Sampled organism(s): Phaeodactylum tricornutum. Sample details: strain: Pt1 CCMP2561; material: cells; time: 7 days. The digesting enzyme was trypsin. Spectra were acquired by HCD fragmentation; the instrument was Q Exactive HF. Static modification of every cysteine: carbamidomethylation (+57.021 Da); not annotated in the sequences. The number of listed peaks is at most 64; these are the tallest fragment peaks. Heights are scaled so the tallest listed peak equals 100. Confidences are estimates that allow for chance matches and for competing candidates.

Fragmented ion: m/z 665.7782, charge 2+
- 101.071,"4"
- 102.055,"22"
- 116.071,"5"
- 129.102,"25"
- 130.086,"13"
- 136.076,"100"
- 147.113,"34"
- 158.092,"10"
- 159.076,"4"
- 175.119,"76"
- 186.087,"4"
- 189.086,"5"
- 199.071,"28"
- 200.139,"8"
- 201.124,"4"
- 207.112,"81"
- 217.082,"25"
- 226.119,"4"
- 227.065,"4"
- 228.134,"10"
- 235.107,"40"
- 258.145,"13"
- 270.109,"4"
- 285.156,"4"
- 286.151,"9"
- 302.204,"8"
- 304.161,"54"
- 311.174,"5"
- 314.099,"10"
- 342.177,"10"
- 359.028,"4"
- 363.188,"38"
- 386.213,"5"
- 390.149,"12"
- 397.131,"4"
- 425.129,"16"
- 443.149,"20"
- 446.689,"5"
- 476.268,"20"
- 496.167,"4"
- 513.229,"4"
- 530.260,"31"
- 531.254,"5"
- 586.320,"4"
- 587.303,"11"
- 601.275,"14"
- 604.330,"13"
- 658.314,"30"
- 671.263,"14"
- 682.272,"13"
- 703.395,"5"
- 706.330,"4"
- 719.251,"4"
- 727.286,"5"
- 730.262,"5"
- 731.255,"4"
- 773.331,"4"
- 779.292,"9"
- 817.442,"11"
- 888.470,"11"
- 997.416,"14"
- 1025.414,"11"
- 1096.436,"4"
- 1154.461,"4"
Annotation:
mz,ion
102.055,E immonium
136.076,Y immonium
158.092,y1-NH3
175.119,y1
207.112,a2
226.119,int GAP
235.107,b2
286.151,y2-H2O
304.161,y2
513.229,y4-NH3
530.260,y4
658.314,y6
730.262,b7
773.331,y7
1025.414,y9
1096.436,y10
First choice: AYADIDGAPEER with an aluminium ion in place of three protons (+23.958 Da); the site is not settled (90%)
Source protein: Elongation factor Tu, chloroplastic (tufA, A0T0K6)
Location: 46-57